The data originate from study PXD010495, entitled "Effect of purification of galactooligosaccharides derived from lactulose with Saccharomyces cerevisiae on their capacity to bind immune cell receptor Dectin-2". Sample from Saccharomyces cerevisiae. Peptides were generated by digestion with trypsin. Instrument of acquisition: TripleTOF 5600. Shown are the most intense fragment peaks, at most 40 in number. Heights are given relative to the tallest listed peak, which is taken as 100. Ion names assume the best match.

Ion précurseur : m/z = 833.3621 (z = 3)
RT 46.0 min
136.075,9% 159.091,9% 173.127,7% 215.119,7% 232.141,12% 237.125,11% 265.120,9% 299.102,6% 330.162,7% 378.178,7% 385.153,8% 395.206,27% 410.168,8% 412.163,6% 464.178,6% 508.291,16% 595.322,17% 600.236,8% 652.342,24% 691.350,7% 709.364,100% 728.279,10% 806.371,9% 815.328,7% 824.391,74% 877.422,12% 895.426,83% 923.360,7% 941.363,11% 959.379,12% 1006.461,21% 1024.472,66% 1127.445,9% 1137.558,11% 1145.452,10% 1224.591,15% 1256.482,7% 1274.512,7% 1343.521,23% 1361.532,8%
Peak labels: {"y7": 709.36, "y9": 895.43, "y8": 824.39, "y10": 1024.47, "y3": 395.21, "y6": 652.34, "b12-H2O": 1343.52, "y10-H2O": 1006.46, "y5": 595.32, "y4": 508.29, "y12": 1224.59, "b9": 959.38, "y2": 232.14, "y9-H2O": 877.42, "a2": 237.13, "y11": 1137.56, "b9-H2O": 941.36, "b10": 1145.45, "imm. Y": 136.08, "imm. W": 159.09, "b10-H2O": 1127.45, "b2": 265.12, "y8-H2O": 806.37, "b12": 1361.53, "b3-H2O": 410.17, "b5": 600.24, "y3-NH3": 378.18, "y7-H2O": 691.35, "b11-H2O": 1256.48, "b11": 1274.51, "b7": 815.33, "int YGDQ": 464.18}
Hits:
- YTYGDQSGSWESIEADGGSIYGR (secure, 99%)
PTMs: none
Calculated monoisotopic mass: 2497.0670 Da
Error: -1.0 ppm
Bond coverage: 16 of 22
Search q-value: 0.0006
Protein's organism: Saccharomyces cerevisiae